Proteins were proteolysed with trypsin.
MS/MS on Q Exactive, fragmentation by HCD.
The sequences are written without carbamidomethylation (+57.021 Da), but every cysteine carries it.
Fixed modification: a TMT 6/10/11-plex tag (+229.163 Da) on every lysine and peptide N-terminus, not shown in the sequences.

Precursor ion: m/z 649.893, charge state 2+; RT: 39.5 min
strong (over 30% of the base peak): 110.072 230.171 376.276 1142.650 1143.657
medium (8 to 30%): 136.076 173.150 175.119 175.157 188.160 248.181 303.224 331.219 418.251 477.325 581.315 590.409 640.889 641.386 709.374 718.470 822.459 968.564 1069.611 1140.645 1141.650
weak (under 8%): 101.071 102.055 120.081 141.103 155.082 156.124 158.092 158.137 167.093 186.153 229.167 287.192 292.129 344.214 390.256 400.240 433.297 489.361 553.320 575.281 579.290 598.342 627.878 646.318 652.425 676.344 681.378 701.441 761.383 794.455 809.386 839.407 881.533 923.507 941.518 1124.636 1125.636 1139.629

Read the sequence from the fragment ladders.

The uncharged mass of the precursor at m/z 649.893 (2+) is 1297.771 Da.

y series, read from the C-terminus, starting from water plus a proton (19.018):
y1 376.276: +357.258 = K(+229.16)
y2 477.325: +101.049 = T
y3 590.409: +113.084 = L/I
y4 718.470: +128.061 = Q
y5 881.533: +163.063 = Y
y6 968.564: +87.031 = S
Step from the last y ion to MH+: 330.21 = T with the terminal +229.16

b series from the N-terminal end, starting value H+ (1.007):
b1 331.219: +330.212 = T with the terminal +229.16
b2 418.251: +87.032 = S
b3 581.315: +163.064 = Y
b4 709.374: +128.059 = Q
b5 822.459: +113.085 = L/I
b6 923.507: +101.048 = T
Last b ion to whole peptide (MH+, less water): 357.26 = K(+229.16)

The sequence assigned to this spectrum is TSYQITK, and its computed mass is 1297.765 Da. The steps do not tell L from I, so the letters chosen there are not shown by the ladders.

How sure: secure
Labelled peaks: {"376.276": "y(1)", "477.325": "y(2)", "590.409": "y(3)", "718.470": "y(4)", "881.533": "y(5)", "968.564": "y(6)", "331.219": "b(1)", "418.251": "b(2)", "581.315": "b(3)", "709.374": "b(4)", "822.459": "b(5)", "923.507": "b(6)", "701.441": "y(4)-NH3", "400.240": "b(2)-H2O", "303.224": "a(1)", "390.256": "a(2)", "553.320": "a(3)", "681.378": "a(4)", "640.889": "parent-H2O(2+)", "101.071": "immonium Q", "136.076": "immonium Y", "230.171": "whole tag", "641.386": "parent-H2O(2+) isotope"}
Probably mixed in: NCAAYLK (2+), giving y(2) 489.361, b(3) 575.281, b(4) 646.318, y(3) 652.425, b(5) 809.386